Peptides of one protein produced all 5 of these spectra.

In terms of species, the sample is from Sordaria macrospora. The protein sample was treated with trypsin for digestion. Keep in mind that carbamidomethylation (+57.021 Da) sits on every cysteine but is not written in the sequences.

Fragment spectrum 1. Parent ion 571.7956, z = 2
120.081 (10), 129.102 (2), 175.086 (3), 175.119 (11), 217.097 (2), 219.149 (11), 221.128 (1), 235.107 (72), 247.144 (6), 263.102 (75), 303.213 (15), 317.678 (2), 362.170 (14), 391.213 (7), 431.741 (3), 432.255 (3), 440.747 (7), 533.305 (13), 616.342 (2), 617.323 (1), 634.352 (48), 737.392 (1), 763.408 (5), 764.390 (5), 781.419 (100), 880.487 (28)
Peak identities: imm F = 120.081 | y1+ = 175.119 | int. FV-CO = 219.149 | a2+ = 235.107 | int. FV = 247.144 | b2+ = 263.102 | y2+ = 303.213 | y5++ = 317.678 | b3+ = 362.170 | y6++ = 391.213 | y7-H2O++ = 431.741 | y3+ = 432.255 | y7++ = 440.747 | y4+ = 533.305 | y5-H2O+ = 616.342 | y5-NH3+ = 617.323 | y5+ = 634.352 | y6-H2O+ = 763.408 | y6-NH3+ = 764.390 | y6+ = 781.419 | y7+ = 880.487
Possible peptides:
1) DFVFTTEKR [firm]

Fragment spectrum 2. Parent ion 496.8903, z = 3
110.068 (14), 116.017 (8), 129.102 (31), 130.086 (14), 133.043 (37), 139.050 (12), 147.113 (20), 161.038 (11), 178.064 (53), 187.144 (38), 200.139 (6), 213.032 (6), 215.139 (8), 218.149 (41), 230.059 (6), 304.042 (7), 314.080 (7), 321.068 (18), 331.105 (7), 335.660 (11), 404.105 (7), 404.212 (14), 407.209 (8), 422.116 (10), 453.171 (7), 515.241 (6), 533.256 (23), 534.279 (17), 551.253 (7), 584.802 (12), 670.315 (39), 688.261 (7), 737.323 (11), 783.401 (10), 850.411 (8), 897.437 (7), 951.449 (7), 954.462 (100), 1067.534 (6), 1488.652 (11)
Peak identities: y1-H2O+ = 129.102 | y1-NH3+ = 130.086 | a1+ = 133.043 | y1+ = 147.113 | int. TL-CO = 187.144 | y2-H2O+ = 200.139 | int. TL = 215.139 | y2+ = 218.149 | b2+ = 321.068 | y6++ = 335.660 | b3-H2O+ = 404.105 | y4+ = 404.212 | b3+ = 422.116 | int. HEGE = 453.171 | y5-H2O+ = 515.241 | y5+ = 533.256 | y10++ = 534.279 | y11++ = 584.802 | y6+ = 670.315 | b6-H2O+ = 688.261 | y7+ = 783.401 | y8+ = 897.437 | y9+ = 954.462 | y10+ = 1067.534 | precursor+ = 1488.652
Possible peptides:
1) CCTLGNLHEGEAK [firm]

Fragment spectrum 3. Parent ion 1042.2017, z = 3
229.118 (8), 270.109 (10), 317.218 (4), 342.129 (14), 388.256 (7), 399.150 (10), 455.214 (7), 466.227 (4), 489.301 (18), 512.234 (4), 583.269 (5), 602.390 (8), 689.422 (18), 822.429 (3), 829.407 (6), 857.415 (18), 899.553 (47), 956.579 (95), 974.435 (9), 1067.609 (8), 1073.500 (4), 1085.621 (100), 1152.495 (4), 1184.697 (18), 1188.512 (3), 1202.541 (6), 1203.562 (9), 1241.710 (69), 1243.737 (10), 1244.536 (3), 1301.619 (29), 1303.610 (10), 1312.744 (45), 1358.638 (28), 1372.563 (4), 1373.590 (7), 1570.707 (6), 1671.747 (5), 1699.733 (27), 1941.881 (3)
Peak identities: b2+ = 229.118 | int. GPD = 270.109 | y3+ = 317.218 | int. PDE = 342.129 | y4+ = 388.256 | int. GPDE = 399.150 | int. PDEL = 455.214 | y5+ = 489.301 | int. PDELAG = 583.269 | y6+ = 602.390 | y7+ = 689.422 | b8+ = 857.415 | y9+ = 899.553 | y10+ = 956.579 | y11-H2O+ = 1067.609 | y11+ = 1085.621 | y12+ = 1184.697 | b11+ = 1202.541 | y13+ = 1241.710 | b12+ = 1301.619 | y14+ = 1312.744 | b13+ = 1358.638 | b15+ = 1570.707
Possible peptides:
1) IDVGYTAHPTM[Oxidation]VGPDELAGVEGPLSITAAVK [firm]

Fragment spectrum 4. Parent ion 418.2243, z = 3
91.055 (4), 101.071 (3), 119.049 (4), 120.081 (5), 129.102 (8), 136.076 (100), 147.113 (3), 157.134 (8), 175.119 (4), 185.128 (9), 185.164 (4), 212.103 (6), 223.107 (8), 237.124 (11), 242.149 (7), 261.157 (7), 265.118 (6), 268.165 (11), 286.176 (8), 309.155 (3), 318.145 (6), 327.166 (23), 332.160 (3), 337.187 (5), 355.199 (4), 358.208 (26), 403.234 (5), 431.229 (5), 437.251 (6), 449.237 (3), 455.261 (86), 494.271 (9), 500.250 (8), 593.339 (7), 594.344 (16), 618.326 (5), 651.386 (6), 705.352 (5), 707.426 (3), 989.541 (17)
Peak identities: y1-H2O+ = 129.102 | imm Y = 136.076 | y1+ = 147.113 | a2+ = 157.134 | b2+ = 185.128 | int. PN = 212.103 | int. TY-CO = 237.124 | y2+ = 261.157 | int. TY = 265.118 | b3-H2O+ = 268.165 | b3+ = 286.176 | int. PPN = 309.155 | y3+ = 358.208 | b4-H2O+ = 431.229 | y4-H2O+ = 437.251 | b4+ = 449.237 | y4+ = 455.261 | y5+ = 618.326 | y6+ = 705.352
Possible peptides:
1) IATYVSYPPNK [firm]

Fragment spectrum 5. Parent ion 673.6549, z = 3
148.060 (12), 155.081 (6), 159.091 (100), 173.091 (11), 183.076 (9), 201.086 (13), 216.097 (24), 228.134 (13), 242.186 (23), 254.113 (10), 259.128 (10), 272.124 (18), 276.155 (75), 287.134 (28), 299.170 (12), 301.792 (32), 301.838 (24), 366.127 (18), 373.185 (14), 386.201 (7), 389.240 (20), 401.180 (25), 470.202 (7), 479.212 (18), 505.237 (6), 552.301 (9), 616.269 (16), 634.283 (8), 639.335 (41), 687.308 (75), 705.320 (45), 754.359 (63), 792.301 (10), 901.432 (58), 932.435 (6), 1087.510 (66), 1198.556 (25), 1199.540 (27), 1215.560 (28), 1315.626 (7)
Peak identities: y1+ = 148.060 | imm W = 159.091 | a2+ = 173.091 | b2-H2O+ = 183.076 | b2+ = 201.086 | int. SQ = 216.097 | int. VQ = 228.134 | int. LK = 242.186 | b3-H2O+ = 254.113 | y2-NH3+ = 259.128 | b3+ = 272.124 | y2+ = 276.155 | int. SQA = 287.134 | int. QAV = 299.170 | int. DSY = 366.127 | int. SQAV = 386.201 | y3+ = 389.240 | b4-H2O+ = 401.180 | int. DSYL = 479.212 | y4+ = 552.301 | b6-H2O+ = 616.269 | b6+ = 634.283 | y5+ = 639.335 | b7-H2O+ = 687.308 | b7+ = 705.320 | y6+ = 754.359 | y7+ = 901.432 | b9+ = 932.435 | y8+ = 1087.510 | y9+ = 1215.560
Possible peptides:
1) EAAFSQAVQWFDSYLKE [firm]

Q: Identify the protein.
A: Dienelactone hydrolase domain-containing protein (SMACR_09573, A0A8S8Z9P7).

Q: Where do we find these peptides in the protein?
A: CCTLGNLHEGEAK (9-21), IATYVSYPPNK (30-40), IDVGYTAHPTMVGPDELAGVEGPLSITAAVK (150-180), DFVFTTEKR (181-189), EAAFSQAVQWFDSYLKE (231-247).

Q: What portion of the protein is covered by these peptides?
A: The peptides include 81 of the 247 residues of the protein (33%).